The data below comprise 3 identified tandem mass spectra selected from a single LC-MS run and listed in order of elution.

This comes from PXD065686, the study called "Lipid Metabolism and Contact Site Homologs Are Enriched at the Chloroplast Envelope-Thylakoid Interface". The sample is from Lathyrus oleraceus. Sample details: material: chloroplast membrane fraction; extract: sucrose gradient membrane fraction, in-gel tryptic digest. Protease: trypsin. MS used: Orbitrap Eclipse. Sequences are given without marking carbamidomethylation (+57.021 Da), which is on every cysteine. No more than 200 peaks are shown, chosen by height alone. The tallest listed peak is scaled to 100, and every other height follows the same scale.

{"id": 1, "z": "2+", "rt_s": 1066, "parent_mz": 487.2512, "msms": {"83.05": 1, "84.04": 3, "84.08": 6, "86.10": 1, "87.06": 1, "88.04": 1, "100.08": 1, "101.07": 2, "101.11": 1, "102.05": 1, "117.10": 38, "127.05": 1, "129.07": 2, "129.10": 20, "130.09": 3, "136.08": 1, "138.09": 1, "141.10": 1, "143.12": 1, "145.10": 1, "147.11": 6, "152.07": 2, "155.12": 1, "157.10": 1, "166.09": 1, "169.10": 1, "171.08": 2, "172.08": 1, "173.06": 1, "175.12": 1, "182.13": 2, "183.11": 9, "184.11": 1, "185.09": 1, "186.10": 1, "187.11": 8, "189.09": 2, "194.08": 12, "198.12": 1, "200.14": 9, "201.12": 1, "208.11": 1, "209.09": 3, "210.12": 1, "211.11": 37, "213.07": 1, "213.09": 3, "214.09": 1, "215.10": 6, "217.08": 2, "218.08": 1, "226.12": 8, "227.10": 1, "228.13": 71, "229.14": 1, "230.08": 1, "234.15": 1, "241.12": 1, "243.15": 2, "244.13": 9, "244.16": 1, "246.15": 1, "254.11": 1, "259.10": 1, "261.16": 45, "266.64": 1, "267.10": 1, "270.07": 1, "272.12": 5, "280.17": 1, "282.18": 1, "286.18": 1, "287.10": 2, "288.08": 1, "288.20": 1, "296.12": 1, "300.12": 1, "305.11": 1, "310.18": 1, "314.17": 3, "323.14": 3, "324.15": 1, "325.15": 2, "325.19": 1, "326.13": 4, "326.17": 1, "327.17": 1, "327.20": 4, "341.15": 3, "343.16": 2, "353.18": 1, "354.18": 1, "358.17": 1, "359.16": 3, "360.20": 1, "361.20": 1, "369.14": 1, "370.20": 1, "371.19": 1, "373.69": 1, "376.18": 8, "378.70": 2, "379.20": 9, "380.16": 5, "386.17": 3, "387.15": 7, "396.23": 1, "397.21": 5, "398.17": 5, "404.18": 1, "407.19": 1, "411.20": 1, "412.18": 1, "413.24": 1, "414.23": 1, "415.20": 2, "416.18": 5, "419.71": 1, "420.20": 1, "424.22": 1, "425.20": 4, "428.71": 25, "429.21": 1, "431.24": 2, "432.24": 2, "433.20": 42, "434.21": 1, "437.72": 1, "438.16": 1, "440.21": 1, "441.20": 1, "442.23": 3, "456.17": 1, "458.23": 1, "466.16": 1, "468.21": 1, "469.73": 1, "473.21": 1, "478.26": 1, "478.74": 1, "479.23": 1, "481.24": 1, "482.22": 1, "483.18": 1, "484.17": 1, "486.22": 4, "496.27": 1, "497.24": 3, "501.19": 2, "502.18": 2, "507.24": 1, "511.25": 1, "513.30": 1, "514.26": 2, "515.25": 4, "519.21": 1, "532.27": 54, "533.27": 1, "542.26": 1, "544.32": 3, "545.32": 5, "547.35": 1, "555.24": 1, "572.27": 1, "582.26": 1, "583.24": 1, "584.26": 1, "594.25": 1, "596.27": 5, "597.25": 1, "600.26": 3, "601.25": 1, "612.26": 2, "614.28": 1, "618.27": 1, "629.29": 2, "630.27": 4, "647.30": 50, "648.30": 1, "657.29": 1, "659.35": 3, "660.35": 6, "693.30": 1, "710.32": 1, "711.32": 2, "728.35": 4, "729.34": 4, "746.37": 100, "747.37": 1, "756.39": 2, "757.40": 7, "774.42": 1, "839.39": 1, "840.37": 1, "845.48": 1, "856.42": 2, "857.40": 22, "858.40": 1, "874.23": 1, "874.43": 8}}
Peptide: VQVDVGDNK 0.99
Calculated mass: 972.4876 Da
Precursor error: +0.2 ppm
Explained intensity: 73%
Backbone bonds with an ion: 8 of 8
Protein: Iron-sulfur cluster biosynthesis family protein (KIW84_035019, A0A9D4Y1R8)
Protein's organism: Pisum sativum
Annotated peaks: 147.11 = y1 | 261.16 = y2 | 376.18 = y3 | 433.20 = y4 | 532.27 = y5 | 266.64 = y5^2 | 647.30 = y6 | 324.15 = y6^2 | 746.37 = y7 | 373.69 = y7^2 | 874.43 = y8 | 437.72 = y8^2 | 228.13 = b2 | 327.20 = b3 | 442.23 = b4 | 129.10 = y1-18 | 130.09 = y1-17 | 243.15 = y2-18 | 244.13 = y2-17 | 358.17 = y3-18 | 359.16 = y3-17 | 415.20 = y4-18 | 416.18 = y4-17 | 514.26 = y5-18 | 515.25 = y5-17 | 629.29 = y6-18 | 630.27 = y6-17 | 728.35 = y7-18 | 729.34 = y7-17 | 856.42 = y8-18 | 857.40 = y8-17 | 428.71 = y8-18^2 | 429.21 = y8-17^2 | 210.12 = b2-18 | 211.11 = b2-17 | 310.18 = b3-17 | 424.22 = b4-18 | 425.20 = b4-17 | 200.14 = a2 | 414.23 = a4 | 478.74 = prec-17^2 | 157.10 = internal VG | 173.06 = internal GD | 187.11 = internal VD-28 | 215.10 = internal VD | 230.08 = internal DN | 272.12 = internal DVG | 287.10 = internal GDN | 314.17 = internal VDV | 343.16 = internal QVD | 371.19 = internal VDVG | 386.17 = internal VGDN | 387.15 = internal DVGD | 84.04 = Imm-Q-17 | 84.08 = Imm-K-17 | 87.06 = Imm-N | 88.04 = Imm-D | 101.07 = Imm-Q | 101.11 = Imm-K | 229.14 = b2 M+1 | 434.21 = y4 M+1 | 533.27 = y5 M+1 | 648.30 = y6 M+1 | 747.37 = y7 M+1 | 858.40 = y8-17 M+1
Further peaks fit a co-eluting peptide: TDPDLANAR/2 at m/z 486.74, with 175.12 = y1 | 217.08 = b2 | 360.20 = y3 | 431.24 = y4 | 544.32 = y5 | 659.35 = y6

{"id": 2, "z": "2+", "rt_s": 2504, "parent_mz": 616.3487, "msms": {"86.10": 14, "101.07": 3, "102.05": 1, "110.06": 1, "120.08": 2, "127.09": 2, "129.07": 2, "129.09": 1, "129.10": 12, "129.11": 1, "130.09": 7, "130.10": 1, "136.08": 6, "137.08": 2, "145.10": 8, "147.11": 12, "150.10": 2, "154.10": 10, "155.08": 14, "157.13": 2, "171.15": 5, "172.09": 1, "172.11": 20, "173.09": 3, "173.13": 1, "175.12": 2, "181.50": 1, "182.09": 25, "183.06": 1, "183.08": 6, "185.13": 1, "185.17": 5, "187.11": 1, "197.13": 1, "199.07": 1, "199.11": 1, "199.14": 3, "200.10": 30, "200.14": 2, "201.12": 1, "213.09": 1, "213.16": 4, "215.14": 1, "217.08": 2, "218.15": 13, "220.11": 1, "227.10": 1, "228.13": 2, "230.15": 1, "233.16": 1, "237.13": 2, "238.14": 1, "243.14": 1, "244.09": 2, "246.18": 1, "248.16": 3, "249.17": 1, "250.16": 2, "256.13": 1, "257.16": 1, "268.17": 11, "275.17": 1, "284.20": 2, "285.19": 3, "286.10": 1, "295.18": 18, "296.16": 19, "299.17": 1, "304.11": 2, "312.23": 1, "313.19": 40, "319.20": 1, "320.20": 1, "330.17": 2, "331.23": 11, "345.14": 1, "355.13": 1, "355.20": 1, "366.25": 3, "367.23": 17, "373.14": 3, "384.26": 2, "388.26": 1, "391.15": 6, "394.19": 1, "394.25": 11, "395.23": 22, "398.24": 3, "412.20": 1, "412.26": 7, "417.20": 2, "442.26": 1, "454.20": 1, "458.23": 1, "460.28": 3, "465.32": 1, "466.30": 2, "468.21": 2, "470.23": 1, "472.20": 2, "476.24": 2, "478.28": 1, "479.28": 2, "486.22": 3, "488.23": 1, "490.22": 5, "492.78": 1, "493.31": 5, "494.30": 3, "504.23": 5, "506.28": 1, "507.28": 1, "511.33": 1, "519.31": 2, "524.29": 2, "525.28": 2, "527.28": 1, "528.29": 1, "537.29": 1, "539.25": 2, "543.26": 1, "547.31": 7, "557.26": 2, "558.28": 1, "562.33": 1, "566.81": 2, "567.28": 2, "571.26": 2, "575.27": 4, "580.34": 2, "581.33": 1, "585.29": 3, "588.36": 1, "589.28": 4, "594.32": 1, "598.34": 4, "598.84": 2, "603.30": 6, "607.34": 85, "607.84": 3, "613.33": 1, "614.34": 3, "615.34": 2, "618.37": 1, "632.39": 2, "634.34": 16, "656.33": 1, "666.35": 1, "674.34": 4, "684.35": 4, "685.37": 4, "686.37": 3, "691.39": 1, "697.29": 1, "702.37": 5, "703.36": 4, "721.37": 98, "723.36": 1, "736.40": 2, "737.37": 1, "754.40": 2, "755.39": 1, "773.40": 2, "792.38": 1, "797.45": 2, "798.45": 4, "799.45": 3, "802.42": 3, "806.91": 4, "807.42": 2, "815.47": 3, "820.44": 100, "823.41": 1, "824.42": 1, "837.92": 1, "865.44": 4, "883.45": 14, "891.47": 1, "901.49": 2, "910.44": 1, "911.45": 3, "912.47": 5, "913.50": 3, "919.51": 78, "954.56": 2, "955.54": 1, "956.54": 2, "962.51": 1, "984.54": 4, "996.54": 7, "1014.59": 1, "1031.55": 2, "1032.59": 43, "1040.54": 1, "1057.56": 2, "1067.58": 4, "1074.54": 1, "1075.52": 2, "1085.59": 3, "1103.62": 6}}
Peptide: QAIVVSSSEIAK 0.99
Calculated mass: 1230.6820 Da
Precursor error: +0.7 ppm
Explained intensity: 72%
Backbone bonds with an ion: 11 of 11
Annotated peaks: 147.11 = y1 | 218.15 = y2 | 331.23 = y3 | 460.28 = y4 | 547.31 = y5 | 634.34 = y6 | 721.37 = y7 | 820.44 = y8 | 919.51 = y9 | 1032.59 = y10 | 1103.62 = y11 | 200.10 = b2 | 313.19 = b3 | 412.26 = b4 | 511.33 = b5 | 1085.59 = b11 | 129.10 = y1-18 | 130.09 = y1-17 | 200.14 = y2-18 | 201.12 = y2-17 | 442.26 = y4-18 | 703.36 = y7-18 | 802.42 = y8-18 | 901.49 = y9-18 | 1014.59 = y10-18 | 182.09 = b2-18 | 183.08 = b2-17 | 295.18 = b3-18 | 296.16 = b3-17 | 394.25 = b4-18 | 395.23 = b4-17 | 493.31 = b5-18 | 494.30 = b5-17 | 580.34 = b6-18 | 581.33 = b6-17 | 755.39 = b8-17 | 883.45 = b9-18 | 996.54 = b10-18 | 1067.58 = b11-18 | 101.07 = a1 | 172.11 = a2 | 285.19 = a3 | 384.26 = a4 | 607.34 = prec-18^2 | 157.13 = internal AI-28 | 171.15 = internal VV-28 | 185.13 = internal AI | 185.17 = internal IV-28 | 187.11 = internal VS | 199.07 = internal SE-18 | 199.14 = internal VV | 213.16 = internal IV | 217.08 = internal SE | 284.20 = internal AIV | 286.10 = internal SSE-18 | 304.11 = internal SSE | 312.23 = internal IVV | 330.17 = internal SEI | 391.15 = internal SSSE | 417.20 = internal SSEI | 86.10 = Imm-L/I | 102.05 = Imm-E | 130.10 = y1-18 M+1

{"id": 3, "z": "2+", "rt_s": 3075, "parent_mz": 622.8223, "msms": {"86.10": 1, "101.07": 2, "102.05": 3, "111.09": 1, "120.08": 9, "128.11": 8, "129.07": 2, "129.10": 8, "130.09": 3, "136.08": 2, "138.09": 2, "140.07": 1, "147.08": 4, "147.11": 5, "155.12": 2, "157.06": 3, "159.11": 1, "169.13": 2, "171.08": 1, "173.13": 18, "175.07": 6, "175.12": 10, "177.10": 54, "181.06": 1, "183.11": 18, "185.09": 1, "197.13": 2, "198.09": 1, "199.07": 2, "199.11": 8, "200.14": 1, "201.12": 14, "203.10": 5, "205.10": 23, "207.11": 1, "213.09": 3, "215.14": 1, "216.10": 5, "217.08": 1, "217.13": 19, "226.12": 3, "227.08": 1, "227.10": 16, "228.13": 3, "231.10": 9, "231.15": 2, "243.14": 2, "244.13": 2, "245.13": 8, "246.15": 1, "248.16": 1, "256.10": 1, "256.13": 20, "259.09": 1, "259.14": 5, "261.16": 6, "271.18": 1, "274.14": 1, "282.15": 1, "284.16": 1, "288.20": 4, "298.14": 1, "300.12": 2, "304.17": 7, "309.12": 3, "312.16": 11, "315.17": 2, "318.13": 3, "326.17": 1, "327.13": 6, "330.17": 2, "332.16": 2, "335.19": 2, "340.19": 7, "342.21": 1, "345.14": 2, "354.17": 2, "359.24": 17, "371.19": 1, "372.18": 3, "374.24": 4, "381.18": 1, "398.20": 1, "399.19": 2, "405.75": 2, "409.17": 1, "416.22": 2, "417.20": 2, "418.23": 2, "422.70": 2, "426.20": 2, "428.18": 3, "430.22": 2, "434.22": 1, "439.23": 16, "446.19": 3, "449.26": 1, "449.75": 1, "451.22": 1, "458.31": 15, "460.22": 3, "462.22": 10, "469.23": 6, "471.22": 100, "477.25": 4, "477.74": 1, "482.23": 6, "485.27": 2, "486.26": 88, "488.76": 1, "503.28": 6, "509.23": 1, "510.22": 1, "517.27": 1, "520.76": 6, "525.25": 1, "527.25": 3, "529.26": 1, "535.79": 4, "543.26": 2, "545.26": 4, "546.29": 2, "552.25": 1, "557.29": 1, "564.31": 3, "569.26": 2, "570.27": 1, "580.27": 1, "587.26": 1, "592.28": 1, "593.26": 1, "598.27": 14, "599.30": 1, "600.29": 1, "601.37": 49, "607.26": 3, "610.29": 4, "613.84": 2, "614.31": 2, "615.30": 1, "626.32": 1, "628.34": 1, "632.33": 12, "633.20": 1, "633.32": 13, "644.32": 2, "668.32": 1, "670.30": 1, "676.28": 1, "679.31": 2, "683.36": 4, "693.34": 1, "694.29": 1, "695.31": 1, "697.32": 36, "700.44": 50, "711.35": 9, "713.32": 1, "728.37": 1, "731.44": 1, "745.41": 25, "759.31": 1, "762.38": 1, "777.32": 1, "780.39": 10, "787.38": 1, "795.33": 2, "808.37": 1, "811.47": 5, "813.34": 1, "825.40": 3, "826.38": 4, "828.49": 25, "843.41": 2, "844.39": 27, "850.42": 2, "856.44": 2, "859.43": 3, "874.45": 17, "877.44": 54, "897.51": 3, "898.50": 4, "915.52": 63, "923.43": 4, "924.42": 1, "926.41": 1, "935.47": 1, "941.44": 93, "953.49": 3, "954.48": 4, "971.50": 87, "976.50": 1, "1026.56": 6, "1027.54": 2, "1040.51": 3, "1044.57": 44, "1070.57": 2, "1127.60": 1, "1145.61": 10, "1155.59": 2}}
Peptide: SSVPEIEELNK 0.99
Calculated mass: 1243.6296 Da
Precursor error: +0.4 ppm
Explained intensity: 25%
Backbone bonds with an ion: 9 of 10
Annotated peaks: 147.11 = y1 | 261.16 = y2 | 374.24 = y3 | 503.28 = y4 | 632.33 = y5 | 745.41 = y6 | 874.45 = y7 | 971.50 = y8 | 486.26 = y8^2 | 1070.57 = y9 | 535.79 = y9^2 | 175.07 = b2 | 274.14 = b3 | 371.19 = b4 | 129.10 = y1-18 | 130.09 = y1-17 | 244.13 = y2-17 | 485.27 = y4-18 | 615.30 = y5-17 | 856.44 = y7-18 | 953.49 = y8-18 | 954.48 = y8-17 | 477.25 = y8-18^2 | 477.74 = y8-17^2 | 157.06 = b2-18 | 256.13 = b3-18 | 482.23 = b5-18 | 147.08 = a2 | 246.15 = a3 | 614.31 = prec-17^2 | 284.16 = internal SVP | 326.17 = internal VPE | 340.19 = internal PEI | 354.17 = internal EIE-18 | 372.18 = internal EIE | 469.23 = internal PEIE | 598.27 = internal PEIEE | 711.35 = internal PEIEEL | 86.10 = Imm-L/I | 102.05 = Imm-E
Further peaks fit a co-eluting peptide: GFVPFSQM(+15.99)STK/2 at m/z 622.80, with 205.10 = b2 | 248.16 = y2 | 304.17 = b3 | 335.19 = y3 | 610.29 = y5 | 697.32 = y6 | 844.39 = y7 | 941.44 = y8 | 1040.51 = y9